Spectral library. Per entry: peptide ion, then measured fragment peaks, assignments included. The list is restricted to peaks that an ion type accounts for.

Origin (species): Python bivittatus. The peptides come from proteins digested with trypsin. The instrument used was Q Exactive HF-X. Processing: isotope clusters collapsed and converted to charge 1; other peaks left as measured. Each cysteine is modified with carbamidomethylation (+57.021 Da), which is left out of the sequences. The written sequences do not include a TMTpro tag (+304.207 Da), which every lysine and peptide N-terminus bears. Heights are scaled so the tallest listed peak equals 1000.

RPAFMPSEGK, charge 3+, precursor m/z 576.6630
1727.976	1000 parent
879.521	643 a5
821.469	558 y5
451.320	490 y1
305.215	422 intact tag
907.515	378 b5
748.479	370 a4
508.342	354 y2
120.081	300 F immonium
759.448	274 b4-NH3
612.380	269 b3-NH3
724.417	259 y4
1192.648	246 a8
1220.642	240 b8
776.474	215 b4
637.384	162 y3
Confidence in the match: 99%